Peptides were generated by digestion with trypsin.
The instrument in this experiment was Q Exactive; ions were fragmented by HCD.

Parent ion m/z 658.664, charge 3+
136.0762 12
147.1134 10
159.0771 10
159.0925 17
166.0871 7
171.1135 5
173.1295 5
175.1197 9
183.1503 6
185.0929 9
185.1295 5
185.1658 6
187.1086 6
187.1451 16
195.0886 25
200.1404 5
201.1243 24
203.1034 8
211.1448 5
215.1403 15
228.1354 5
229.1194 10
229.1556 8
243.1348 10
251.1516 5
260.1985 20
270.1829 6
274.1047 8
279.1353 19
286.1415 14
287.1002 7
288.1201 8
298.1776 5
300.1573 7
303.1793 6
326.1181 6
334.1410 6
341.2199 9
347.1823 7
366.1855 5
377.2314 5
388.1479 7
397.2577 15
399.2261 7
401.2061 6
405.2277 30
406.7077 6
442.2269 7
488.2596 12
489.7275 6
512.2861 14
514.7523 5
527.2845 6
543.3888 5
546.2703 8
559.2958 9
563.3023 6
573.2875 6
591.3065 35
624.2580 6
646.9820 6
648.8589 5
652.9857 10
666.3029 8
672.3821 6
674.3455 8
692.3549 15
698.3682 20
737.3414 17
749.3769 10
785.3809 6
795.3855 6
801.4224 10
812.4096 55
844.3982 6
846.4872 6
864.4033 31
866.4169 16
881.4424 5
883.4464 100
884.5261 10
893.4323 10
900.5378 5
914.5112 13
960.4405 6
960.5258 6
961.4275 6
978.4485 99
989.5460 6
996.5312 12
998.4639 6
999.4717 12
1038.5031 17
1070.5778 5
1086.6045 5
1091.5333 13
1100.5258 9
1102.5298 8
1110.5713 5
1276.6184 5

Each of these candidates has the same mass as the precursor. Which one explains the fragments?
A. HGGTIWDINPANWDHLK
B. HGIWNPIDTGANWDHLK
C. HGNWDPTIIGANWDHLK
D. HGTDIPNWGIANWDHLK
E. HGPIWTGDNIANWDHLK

Option: E; peptide: HGPIWTGDNIANWDHLK. The b and y ion matches total 13 for A, 13 for B, 14 for C, 17 for D and 23 for E.

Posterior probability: 99%
Fragment matches:
m/z 147.11: y1
m/z 159.08: internal TG
m/z 159.09: imm(W)
m/z 183.15: internal PI-CO
m/z 185.13: internal IA
m/z 195.09: b2
m/z 200.14: internal NI-CO
m/z 211.14: internal PI
m/z 228.14: internal NI
m/z 251.15: internal HL
m/z 260.20: y2
m/z 274.10: internal TGD
m/z 287.10: internal GDN
m/z 366.19: b7-H2O(2+)
m/z 377.23: a4
m/z 388.15: internal TGDN
m/z 397.26: y3
m/z 405.23: b4
m/z 406.71: y6(2+)
m/z 442.23: y7(2+)
m/z 489.73: b9(2+)
m/z 512.29: y4
m/z 546.27: b10(2+)
m/z 591.31: b5
m/z 652.99: precursor-NH3(3+)
m/z 674.35: b6-H2O
m/z 692.35: b6
m/z 698.37: y5
m/z 749.38: b7
m/z 785.38: y13(2+)
m/z 795.39: y6-NH3
m/z 812.41: y6
m/z 864.40: b8
m/z 866.42: y7-NH3
m/z 881.44: y15-H2O(2+)
m/z 883.45: y7
m/z 960.44: b9-H2O
m/z 961.43: b9-NH3
m/z 978.45: b9
m/z 996.53: y8
m/z 1091.53: b10
m/z 1110.57: y9
m/z 1276.62: b12